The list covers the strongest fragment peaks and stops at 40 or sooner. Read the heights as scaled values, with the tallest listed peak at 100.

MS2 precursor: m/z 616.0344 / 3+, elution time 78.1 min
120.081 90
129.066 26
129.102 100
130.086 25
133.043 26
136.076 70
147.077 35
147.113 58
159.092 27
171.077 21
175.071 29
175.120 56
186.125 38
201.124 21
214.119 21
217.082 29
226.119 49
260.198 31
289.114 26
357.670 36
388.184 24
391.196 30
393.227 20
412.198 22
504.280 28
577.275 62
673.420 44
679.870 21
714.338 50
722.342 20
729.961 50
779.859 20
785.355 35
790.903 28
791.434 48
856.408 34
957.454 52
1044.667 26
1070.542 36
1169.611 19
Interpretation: SSNVITTVTDKTILILK
Confidence: probable, 90%
Alternatives: none found
Mods: none | Molecular formula: C82H148N20O27 | Monoisotopic mass: 1845.0823 Da | Error: -0.5 ppm | Intensity explained: 30% | Bond coverage: 7 of 16 | Protein match: Vitellogenin domain-containing protein (pum2, A0A8C4GTF6) | Neutral mass: 1845.081 Da | Order not shown by the fragments: T6-V8, T9-I15
Fragment ions: y1-18 (129.102); y1-17 (130.086); a2 (147.077); y1 (147.113); b2 (175.071); y2 (260.198); b3 (289.114); b4 (388.184); y12^2 (673.420); y13^2 (729.961); y9 (1044.667)

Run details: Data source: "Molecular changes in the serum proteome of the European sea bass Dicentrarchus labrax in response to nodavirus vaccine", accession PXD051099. The sample was taken from Dicentrarchus labrax. Experimental condition: material: blood serum. Proteolytic enzyme: trypsin. Mass spectrometer: Orbitrap Exploris 480.